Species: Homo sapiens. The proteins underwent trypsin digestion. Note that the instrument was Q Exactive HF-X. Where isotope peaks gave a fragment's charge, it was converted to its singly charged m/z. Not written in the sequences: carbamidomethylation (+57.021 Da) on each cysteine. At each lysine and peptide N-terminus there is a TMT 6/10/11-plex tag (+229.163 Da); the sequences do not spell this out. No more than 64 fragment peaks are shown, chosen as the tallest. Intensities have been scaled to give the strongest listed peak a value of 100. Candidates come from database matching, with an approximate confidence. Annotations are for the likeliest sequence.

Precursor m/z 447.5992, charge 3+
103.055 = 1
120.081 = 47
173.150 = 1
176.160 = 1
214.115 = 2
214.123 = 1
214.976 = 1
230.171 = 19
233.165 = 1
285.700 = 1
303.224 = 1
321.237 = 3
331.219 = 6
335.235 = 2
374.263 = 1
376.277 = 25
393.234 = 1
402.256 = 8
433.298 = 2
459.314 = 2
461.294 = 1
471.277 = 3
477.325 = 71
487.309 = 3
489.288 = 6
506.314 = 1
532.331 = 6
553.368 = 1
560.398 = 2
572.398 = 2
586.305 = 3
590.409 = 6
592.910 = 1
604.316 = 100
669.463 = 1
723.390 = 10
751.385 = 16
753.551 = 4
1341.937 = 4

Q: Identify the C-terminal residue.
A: Lysine, i.e. K.

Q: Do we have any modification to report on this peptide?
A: No, none to report.

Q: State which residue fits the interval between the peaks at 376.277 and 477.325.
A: A gap of 101.048 fits threonine (T), residue mass 101.048.

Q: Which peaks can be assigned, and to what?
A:
- 120.081: imm F
- 230.171: whole tag
- 303.224: a(1)
- 331.219: b(1)
- 374.263: a(2)
- 376.277: y(1)
- 402.256: b(2)
- 459.314: y(2)-H2O
- 461.294: a(3)
- 471.277: b(3)-H2O
- 477.325: y(2)
- 489.288: b(3)
- 572.398: y(3)-H2O
- 586.305: b(4)-H2O
- 590.409: y(3)
- 604.316: b(4)
- 723.390: a(5)
- 751.385: b(5)

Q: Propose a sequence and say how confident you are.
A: TASDFITK
Est. probability: 99%

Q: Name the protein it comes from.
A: Gelsolin (GSN, P06396), residues 361 to 368.

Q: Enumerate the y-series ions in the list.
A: y1, y2 and y3.

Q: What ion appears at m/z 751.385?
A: At m/z 751.385 the ion is b(5), which denotes the first 5 residues (TASDF), charge 1+.

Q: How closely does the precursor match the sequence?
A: Compared with the calculated m/z (447.5990), the error amounts to +0.3 ppm.